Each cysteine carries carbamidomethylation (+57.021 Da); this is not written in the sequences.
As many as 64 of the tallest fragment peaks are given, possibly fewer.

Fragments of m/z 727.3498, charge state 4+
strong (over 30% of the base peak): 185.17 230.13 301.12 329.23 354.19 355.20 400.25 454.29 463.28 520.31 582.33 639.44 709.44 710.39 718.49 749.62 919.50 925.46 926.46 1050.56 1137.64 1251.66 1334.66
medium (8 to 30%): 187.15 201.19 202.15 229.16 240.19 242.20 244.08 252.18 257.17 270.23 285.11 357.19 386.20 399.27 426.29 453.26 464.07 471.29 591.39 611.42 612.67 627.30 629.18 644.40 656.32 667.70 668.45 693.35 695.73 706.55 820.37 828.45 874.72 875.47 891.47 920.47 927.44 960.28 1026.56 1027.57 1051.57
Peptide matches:
  ADYKHDIVDYNYPATLTPSYQTAMK via the M+1 peak [0.60]
  anything else [0.40]
Assignments: 828.45 y7 | 925.46 y8 | 463.28 y8^2 | 1026.56 y9 | 656.32 y12^2 | 187.15 b2 | 1334.66 b11 | 667.70 b11^2 | 749.62 b12^2 | 926.46 y8 13C | 1027.57 y9 13C

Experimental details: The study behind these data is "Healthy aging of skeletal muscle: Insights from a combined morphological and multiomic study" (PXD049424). Taxonomy: Homo sapiens. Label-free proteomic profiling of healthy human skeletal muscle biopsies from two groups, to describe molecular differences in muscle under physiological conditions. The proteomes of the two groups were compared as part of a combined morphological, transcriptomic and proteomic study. Experimental condition: material: skeletal muscle biopsy; clinical group: healthy (no neuromuscular disorder); extract: whole tissue protein lysate, tryptic digest. enzyme=trypsin. The instrument was Orbitrap Fusion Lumos, and the fragmentation method was HCD. Fragment masses are of low resolution, good to about 0.5 m/z.